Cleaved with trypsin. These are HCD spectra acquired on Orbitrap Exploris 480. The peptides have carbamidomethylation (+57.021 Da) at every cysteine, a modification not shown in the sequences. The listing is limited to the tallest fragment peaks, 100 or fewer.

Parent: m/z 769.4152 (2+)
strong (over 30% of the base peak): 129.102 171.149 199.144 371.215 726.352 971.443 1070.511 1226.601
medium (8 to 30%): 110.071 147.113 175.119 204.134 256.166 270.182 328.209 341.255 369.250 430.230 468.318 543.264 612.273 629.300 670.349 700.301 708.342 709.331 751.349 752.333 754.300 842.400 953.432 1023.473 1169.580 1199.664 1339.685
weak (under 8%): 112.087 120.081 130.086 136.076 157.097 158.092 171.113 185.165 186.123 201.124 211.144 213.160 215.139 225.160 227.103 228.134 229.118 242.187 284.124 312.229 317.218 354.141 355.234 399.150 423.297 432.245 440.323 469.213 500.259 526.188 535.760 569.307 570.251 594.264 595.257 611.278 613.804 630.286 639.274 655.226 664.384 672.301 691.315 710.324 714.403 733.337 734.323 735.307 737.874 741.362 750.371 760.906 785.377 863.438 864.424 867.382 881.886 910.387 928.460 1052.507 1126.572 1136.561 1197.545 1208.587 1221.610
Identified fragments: y1 (147.113) | y2 (204.134) | y3 (317.218) | y4 (432.245) | y5 (569.307) | y6 (670.349) | y7 (785.377) | y8 (842.400) | y9 (971.443) | y10 (1070.511) | y10^2 (535.760) | y11 (1169.580) | y12 (1226.601) | y12^2 (613.804) | y13 (1339.685) | b2 (199.144) | b3 (312.229) | b4 (369.250) | b5 (468.318) | b12 (1221.610) | y1-H2O (129.102) | y1-NH3 (130.086) | y2-H2O (186.123) | y9-H2O (953.432) | y10-H2O (1052.507) | y12-H2O (1208.587) | a2 (171.149) | a4 (341.255) | a5 (440.323) | precursor-NH3^2 (760.906) | internal GVV (256.166) | internal VIG (270.182) | internal DTH (354.141) | imm(H) (110.071)
Best candidate: VVIGVVEGDTHDIGK (confidence 99%)
Calculated monoisotopic mass: 1536.8148 Da
Share of listed intensity explained: 46%
Bond coverage: 13 of 14
Observed mass: 1536.816 Da